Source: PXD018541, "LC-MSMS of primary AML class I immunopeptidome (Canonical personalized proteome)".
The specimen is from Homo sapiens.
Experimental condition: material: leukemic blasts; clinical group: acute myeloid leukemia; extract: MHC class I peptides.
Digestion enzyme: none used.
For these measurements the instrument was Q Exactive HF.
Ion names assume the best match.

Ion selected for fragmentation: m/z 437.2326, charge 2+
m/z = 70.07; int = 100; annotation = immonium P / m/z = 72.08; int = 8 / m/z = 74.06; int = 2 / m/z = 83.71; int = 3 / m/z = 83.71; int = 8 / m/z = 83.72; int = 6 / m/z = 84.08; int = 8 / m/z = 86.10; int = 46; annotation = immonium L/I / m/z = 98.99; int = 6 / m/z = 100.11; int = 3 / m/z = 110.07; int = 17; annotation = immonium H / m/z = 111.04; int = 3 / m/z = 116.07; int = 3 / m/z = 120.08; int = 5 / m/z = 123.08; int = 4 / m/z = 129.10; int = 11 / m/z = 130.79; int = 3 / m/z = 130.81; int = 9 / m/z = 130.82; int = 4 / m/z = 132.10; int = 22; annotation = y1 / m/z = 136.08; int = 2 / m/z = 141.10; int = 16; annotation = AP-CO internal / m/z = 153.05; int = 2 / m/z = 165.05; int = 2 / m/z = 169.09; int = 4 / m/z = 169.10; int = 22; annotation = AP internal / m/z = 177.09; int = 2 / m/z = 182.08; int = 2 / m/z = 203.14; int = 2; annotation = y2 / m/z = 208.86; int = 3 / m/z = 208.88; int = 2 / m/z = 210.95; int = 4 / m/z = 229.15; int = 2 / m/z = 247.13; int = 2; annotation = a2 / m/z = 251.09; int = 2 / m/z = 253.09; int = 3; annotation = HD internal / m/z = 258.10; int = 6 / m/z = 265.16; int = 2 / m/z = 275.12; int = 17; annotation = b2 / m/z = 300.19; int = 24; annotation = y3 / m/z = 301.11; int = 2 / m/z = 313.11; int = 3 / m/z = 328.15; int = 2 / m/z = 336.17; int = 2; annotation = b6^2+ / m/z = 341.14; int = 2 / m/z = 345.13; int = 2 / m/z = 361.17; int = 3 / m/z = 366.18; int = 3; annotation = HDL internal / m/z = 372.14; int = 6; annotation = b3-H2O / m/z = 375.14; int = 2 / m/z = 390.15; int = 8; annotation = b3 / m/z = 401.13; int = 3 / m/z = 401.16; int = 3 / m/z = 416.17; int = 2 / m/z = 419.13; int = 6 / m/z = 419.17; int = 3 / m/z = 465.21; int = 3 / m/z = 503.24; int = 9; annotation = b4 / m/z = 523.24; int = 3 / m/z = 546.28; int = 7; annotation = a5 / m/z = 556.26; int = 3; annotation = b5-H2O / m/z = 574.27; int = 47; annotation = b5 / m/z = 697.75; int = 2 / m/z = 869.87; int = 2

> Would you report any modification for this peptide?
No, none.

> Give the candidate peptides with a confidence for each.
HHDLAPAL
Confidence: 99%
Competing matches: none close

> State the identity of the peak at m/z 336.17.
The signal at m/z 336.17 corresponds to b6^2+, namely the first 6 residues (HHDLAP), charge 2+.

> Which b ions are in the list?
b2, b3, b4, b5 and b6.

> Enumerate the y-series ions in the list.
y1, y2 and y3.